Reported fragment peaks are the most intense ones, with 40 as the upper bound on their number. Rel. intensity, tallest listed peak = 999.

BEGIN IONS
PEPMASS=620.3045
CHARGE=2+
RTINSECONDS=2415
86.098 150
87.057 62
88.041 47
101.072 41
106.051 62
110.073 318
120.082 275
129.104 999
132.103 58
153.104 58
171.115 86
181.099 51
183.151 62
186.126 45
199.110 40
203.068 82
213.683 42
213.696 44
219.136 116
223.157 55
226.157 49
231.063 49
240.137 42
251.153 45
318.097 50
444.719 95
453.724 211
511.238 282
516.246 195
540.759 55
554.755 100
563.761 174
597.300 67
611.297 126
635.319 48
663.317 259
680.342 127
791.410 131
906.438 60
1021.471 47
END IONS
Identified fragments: [(132.103, "y1"), (219.136, "y2"), (516.246, "b4"), (663.317, "b5"), (791.410, "b6"), (906.438, "b7"), (453.724, "b7(2+)"), (1021.471, "b8"), (511.238, "b8(2+)"), (554.755, "b9(2+)"), (444.719, "b7-18(2+)"), (635.319, "a5"), (611.297, "p-18(2+)"), (203.068, "int DS"), (231.063, "int DD"), (318.097, "int DDS"), (86.098, "Imm-L/I"), (88.041, "Imm-D"), (120.082, "Imm-F")]
Ranked matches: {"RETEFKDDSL": "confident, 99%"}
Mods: none
Share of listed intensity explained: 49%
From protein: CD2-associated protein (CD2AP, Q9Y5K6)
Location: 59-68
Neutral mass: 1238.594 Da

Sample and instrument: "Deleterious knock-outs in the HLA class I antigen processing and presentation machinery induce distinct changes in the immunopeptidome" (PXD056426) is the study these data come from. Source organism: Homo sapiens. Experimental condition: strain: HAP1; material: cultured cells; extract: HLA class I immunopeptides (W6/32 immunoprecipitation). Data were acquired on peptides that had not been treated with a protease. MS/MS on Q Exactive HF, fragmentation by HCD.